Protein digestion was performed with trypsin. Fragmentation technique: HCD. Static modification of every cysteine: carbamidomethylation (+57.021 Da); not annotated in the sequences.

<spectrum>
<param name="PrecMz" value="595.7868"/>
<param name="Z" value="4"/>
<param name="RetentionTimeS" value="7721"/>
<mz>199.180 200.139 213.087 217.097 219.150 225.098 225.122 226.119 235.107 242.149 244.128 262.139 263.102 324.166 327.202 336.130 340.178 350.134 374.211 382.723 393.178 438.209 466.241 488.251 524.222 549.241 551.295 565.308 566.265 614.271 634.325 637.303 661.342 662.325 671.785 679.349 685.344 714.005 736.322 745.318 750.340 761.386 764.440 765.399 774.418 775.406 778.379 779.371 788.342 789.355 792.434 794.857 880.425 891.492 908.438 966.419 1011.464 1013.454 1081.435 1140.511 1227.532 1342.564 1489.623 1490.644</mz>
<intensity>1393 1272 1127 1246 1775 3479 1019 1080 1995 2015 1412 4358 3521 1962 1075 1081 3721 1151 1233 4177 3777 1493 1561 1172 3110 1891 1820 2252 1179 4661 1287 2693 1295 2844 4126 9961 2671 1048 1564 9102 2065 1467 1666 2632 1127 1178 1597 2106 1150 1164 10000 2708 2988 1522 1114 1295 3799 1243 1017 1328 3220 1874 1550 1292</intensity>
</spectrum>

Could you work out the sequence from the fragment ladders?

The precursor ion at m/z 595.7868 carries charge 4+, so its neutral mass is 2379.118 Da.

Stepping through the y ions from the C-terminus, beginning from water plus a proton (19.018):
y2 262.139: +243.121 = a gap that fits D + K, or R + S (order open)
y3 393.178: +131.039 = M
y4 524.222: +131.044 = M
y5 637.303: +113.081 = L/I
y6 765.399: +128.096 = K
y7 880.425: +115.026 = D
y8 1011.464: +131.039 = M
y9 1140.511: +129.047 = E
y10 1227.532: +87.021 = S
y11 1342.564: +115.032 = D
y12 1489.623: +147.059 = F
Delta mass, final y ion to intact peptide (MH+): 890.50 = an unread stretch

b ions read from the N-terminal end; the starting point is a proton (1.007):
b2 242.149: +241.142 = a gap that fits L/I + Q (order open)
b4 466.241: +224.092 = a gap that fits H + S (order open)
b5 565.308: +99.067 = V
b6 679.349: +114.041 = N
b7 792.434: +113.085 = L/I
b8 891.492: +99.058 = V

What the steps support is {241.142}{224.092}VNLVFDSEMDKLMM{243.121}; they leave the rest open. L = Leu or Ile.

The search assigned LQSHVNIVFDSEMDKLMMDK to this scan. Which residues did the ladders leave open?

Gap 241.142 -> LQ (241.143)
Gap 224.092 -> SH (224.091)
Gap 243.121 -> DK (243.122)
Total: 2379.127 Da calculated, 2379.118 Da from the precursor.

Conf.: 0.99
Fragment matches: 262.139 [y(2)] | 393.178 [y(3)] | 524.222 [y(4)] | 637.303 [y(5)] | 765.399 [y(6)] | 880.425 [y(7)] | 1011.464 [y(8)] | 1140.511 [y(9)] | 1227.532 [y(10)] | 614.271 [y(10)^2] | 1342.564 [y(11)] | 671.785 [y(11)^2] | 1489.623 [y(12)] | 745.318 [y(12)^2] | 794.857 [y(13)^2] | 242.149 [b(2)] | 466.241 [b(4)] | 565.308 [b(5)] | 679.349 [b(6)] | 340.178 [b(6)^2] | 792.434 [b(7)] | 891.492 [b(8)] | 685.344 [b(12)^2] | 244.128 [y(2)-18] | 736.322 [y(12)-18^2] | 225.122 [b(2)-17] | 661.342 [b(6)-18] | 662.325 [b(6)-17] | 774.418 [b(7)-18] | 775.406 [b(7)-17] | 764.440 [a(7)] | 225.098 [internal-SH] | 235.107 [internal-FD-28] | 263.102 [internal-FD] | 324.166 [internal-SHV] | 327.202 [internal-VNI] | 350.134 [internal-FDS] | 438.209 [internal-SHVN] | 488.251 [internal-MDKL]